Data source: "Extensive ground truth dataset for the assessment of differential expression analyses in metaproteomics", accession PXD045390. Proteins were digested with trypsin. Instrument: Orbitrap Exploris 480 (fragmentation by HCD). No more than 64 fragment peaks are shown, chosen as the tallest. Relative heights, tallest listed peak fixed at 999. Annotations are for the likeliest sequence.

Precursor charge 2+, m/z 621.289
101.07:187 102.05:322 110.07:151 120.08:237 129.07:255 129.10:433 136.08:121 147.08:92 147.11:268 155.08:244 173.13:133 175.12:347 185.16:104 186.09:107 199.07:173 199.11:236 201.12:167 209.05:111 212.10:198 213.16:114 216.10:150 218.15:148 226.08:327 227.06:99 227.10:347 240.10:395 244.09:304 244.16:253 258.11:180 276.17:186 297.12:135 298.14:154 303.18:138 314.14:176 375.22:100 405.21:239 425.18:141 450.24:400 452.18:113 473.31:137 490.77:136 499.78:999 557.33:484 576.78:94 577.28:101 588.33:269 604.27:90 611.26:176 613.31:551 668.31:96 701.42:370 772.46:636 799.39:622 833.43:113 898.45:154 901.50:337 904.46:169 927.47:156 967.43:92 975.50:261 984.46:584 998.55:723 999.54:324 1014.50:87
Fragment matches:
101.07 Imm-Q
102.05 a1
120.08 Imm-F
136.08 Imm-Y
175.12 y1
240.10 b2-H2O
258.11 b2
297.12 b3-H2O
303.18 y2
314.14 int(QGQ)
425.18 b4-H2O
450.24 y3
611.26 b5-H2O
613.31 y4
799.39 y5
984.46 y7
Peptide matches:
1. EQGQWYFQR - 99%
Mods: none
Cleavages seen: 6 of 8
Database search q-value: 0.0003
Observed mass: 1240.563 Da
Order not shown by the fragments: E1-Q2, G3-Q4
Probably co-isolated: ENPEALDAALAK/2 at m/z 621.32, with y1 147.11, y2 218.15, b2 244.09, y5 473.31, y6 588.33, y7 701.42, y8 772.46, y9 901.50, y10 998.55